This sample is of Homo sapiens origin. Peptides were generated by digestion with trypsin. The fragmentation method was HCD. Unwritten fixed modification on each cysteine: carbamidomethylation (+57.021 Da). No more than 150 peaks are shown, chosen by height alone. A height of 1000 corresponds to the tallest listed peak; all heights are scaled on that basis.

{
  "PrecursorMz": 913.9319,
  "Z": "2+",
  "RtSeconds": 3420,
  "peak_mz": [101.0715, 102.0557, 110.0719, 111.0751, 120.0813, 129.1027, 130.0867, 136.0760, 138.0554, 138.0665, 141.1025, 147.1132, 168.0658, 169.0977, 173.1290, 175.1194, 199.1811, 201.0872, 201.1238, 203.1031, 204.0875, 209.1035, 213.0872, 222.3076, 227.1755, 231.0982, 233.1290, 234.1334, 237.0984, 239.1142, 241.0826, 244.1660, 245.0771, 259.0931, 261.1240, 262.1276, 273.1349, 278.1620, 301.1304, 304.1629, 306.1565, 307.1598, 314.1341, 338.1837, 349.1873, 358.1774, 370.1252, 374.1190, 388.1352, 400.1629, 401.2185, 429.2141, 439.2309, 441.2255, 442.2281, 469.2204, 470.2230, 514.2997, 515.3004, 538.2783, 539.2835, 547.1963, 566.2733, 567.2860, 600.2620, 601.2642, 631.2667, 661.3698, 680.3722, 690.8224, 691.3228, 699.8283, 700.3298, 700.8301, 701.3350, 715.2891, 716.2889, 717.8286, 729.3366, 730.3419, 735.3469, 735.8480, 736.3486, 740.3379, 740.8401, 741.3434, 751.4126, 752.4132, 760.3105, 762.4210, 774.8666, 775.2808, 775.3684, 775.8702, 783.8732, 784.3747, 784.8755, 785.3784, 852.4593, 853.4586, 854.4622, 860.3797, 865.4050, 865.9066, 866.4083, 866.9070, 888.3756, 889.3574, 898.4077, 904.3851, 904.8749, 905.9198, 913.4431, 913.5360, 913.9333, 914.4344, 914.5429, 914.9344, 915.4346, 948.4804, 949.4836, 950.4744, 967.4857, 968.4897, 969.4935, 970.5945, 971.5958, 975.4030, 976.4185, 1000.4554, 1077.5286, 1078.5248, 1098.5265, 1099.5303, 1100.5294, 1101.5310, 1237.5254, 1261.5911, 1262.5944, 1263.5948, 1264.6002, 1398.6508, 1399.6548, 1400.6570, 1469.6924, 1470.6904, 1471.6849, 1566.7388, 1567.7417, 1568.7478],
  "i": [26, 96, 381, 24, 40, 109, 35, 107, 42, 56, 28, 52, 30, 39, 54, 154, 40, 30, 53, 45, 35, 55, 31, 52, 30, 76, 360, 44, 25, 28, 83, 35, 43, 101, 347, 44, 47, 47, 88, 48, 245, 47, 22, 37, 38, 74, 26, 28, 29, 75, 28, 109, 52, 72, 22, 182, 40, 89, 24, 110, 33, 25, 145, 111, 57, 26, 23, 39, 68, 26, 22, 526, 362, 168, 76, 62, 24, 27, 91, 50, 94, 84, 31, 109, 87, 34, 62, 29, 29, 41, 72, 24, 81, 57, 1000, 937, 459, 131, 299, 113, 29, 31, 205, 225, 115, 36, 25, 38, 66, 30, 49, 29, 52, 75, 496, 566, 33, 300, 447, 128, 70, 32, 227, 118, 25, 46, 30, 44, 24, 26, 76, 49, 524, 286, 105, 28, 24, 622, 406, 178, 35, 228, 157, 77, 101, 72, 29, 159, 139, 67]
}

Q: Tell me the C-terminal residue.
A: R = arginine.

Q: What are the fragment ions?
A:
- 101.0715: Q immonium
- 110.0719: H immonium
- 111.0751: H immonium M+1
- 136.0760: Y immonium
- 141.1025: internal-PA-CO
- 169.0977: internal-PA
- 175.1194: y1
- 209.1035: internal-AH
- 233.1290: a2
- 234.1334: a2 M+1
- 261.1240: b2
- 262.1276: b2 M+1
- 273.1349: internal-HY-CO
- 301.1304: internal-HY
- 306.1565: internal-PAH
- 307.1598: internal-PAH M+1
- 338.1837: y2
- 358.1774: b3
- 401.2185: a4
- 429.2141: b4
- 439.2309: y3
- 469.2204: internal-YPAH
- 470.2230: internal-YPAH M+1
- 538.2783: a5
- 539.2835: a5 M+1
- 547.1963: internal-HYMD
- 566.2733: b5
- 567.2860: y4
- 600.2620: internal-PAHYM
- 601.2642: internal-PAHYM M+1
- 680.3722: y5
- 690.8224: y11-H2O^2
- 691.3228: y11-H2O^2 M+1
- 699.8283: y11^2
- 700.3298: y11^2 M+1
- 700.8301: y11^2 M+2
- 701.3350: y11^2 M+3
- 715.2891: internal-PAHYMD
- 716.2889: internal-PAHYMD M+1
- 729.3366: b6
- 730.3419: b6 M+1
- 735.3469: y12^2
- 735.8480: y12^2 M+1
- 736.3486: y12^2 M+2
- 751.4126: y6
- 752.4132: y6 M+1
- 774.8666: y13-H2O^2
- 775.3684: y13-H2O^2 M+1
- 775.8702: y13-H2O^2 M+2
- 783.8732: y13^2
- 784.3747: y13^2 M+1
- 784.8755: y13^2 M+2
- 785.3784: y13^2 M+3
- 852.4593: y7
- 853.4586: y7 M+1
- 854.4622: y7 M+2
- 860.3797: b7
- 865.4050: y14^2
- 865.9066: y14^2 M+1
- 866.4083: y14^2 M+2
- 866.9070: y14^2 M+3
- 913.9333: prec^2
- 914.4344: prec^2 M+1
- 914.9344: prec^2 M+2
- 915.4346: prec^2 M+3
- 967.4857: y8
- 968.4897: y8 M+1
- 969.4935: y8 M+2
- 975.4030: b8
- 1098.5265: y9
- 1099.5303: y9 M+1
- 1100.5294: y9 M+2
- 1101.5310: y9 M+3
- 1261.5911: y10
- 1262.5944: y10 M+1
- 1263.5948: y10 M+2
- 1264.6002: y10 M+3
- 1398.6508: y11
- 1399.6548: y11 M+1
- 1400.6570: y11 M+2
- 1469.6924: y12
- 1470.6904: y12 M+1
- 1471.6849: y12 M+2
- 1566.7388: y13
- 1567.7417: y13 M+1
- 1568.7478: y13 M+2

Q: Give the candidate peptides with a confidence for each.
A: PYPAHYMDTAIQTYR
Posterior probability: 99%

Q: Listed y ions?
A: y1, y2, y3, y4, y5, y6, y7, y8, y9, y10, y11, y12, y13 and y14.